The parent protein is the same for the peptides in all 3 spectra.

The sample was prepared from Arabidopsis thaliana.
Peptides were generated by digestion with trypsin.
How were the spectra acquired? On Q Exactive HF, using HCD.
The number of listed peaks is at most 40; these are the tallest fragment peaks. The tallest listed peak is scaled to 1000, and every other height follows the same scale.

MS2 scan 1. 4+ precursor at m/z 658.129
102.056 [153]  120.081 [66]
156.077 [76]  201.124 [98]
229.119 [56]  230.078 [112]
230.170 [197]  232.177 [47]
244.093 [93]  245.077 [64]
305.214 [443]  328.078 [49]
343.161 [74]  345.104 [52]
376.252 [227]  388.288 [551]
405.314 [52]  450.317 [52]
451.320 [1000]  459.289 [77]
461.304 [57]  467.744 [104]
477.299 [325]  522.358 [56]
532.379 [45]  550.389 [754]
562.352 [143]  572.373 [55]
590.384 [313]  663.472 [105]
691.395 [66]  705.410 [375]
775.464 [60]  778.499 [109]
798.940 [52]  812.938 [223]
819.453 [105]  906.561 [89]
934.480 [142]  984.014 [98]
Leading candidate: [TMTpro]-ATLDNDEEK[TMTpro]VGADIVK[TMTpro]
Assignment confidence: high, 99%
Assignments: 102.056: imm E; 201.124: int LD-28; 229.119: int LD; 230.078: int DN; 244.093: int GAD; 245.077: int DE; 305.214: cleaved tag; 343.161: int LDN; 345.104: int DND; 376.252: b1; 451.320: y1; 459.289: b2-18; 477.299: b2; 532.379: y2-18; 550.389: y2; 562.352: int EK[TMTpro]; 572.373: b3-18; 590.384: b3; 663.472: y3; 691.395: int EEK[TMTpro]; 705.410: b4; 778.499: y4; 812.938: b9^2; 819.453: b5; 906.561: y6; 934.480: b6; 984.014: b13^2

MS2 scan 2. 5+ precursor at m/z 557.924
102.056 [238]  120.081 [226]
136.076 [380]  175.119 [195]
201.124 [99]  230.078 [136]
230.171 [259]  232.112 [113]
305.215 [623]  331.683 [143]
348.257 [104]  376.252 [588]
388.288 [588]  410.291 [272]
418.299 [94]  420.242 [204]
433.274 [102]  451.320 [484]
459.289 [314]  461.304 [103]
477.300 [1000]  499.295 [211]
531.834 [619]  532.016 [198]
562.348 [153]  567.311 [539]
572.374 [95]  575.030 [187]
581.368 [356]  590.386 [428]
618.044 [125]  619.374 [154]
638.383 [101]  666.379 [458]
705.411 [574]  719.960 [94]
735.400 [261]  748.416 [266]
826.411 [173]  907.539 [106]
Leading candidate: [TMTpro]-ATLDNDEEK[TMTpro]VGADIVK[TMTpro]R
Assignment confidence: high, 99%
Assignments: 102.056: imm E; 175.119: y1; 230.078: int DN; 305.215: cleaved tag; 348.257: a1; 376.252: b1; 410.291: y4^2; 459.289: b2-18; 477.300: b2; 531.834: y7^2; 532.016: y9^3; 572.374: b3-18; 575.030: y10^3; 581.368: y8^2; 590.386: b3; 618.044: y11^3; 705.411: b4

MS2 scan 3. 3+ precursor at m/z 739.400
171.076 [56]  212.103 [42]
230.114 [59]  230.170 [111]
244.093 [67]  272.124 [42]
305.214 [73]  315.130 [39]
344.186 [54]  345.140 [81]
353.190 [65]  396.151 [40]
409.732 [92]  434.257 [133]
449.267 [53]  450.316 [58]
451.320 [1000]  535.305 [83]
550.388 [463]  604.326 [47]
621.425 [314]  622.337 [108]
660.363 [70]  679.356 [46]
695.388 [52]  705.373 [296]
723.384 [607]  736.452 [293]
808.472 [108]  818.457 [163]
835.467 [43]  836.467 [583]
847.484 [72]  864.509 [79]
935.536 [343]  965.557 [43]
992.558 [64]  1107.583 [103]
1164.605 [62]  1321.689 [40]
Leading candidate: [TMTpro]-ETSTIVGDGSTQDAVK[TMTpro]
Assignment confidence: high, 99%
Assignments: 212.103: int TQ-18; 230.114: int TQ; 244.093: int QD; 272.124: int VGD; 305.214: cleaved tag; 315.130: int QDA; 345.140: int TQD; 434.257: b1; 451.320: y1; 535.305: b2; 550.388: y2; 604.326: b3-18; 621.425: y3; 622.337: b3; 695.388: a4; 705.373: b4-18; 723.384: b4; 736.452: y4; 808.472: a5; 818.457: b5-18; 836.467: b5; 847.484: y5-17; 864.509: y5; 935.536: b6; 965.557: y6; 992.558: b7; 1107.583: b8; 1164.605: b9

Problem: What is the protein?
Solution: Chaperonin 60 subunit beta 1, chloroplastic (CPN60B1, P21240).

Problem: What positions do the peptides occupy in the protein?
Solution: ETSTIVGDGSTQDAVK (382-397), ATLDNDEEKVGADIVK (485-500), ATLDNDEEKVGADIVKR (485-501).

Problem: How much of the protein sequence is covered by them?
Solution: 33 of 600 residues; coverage 6%.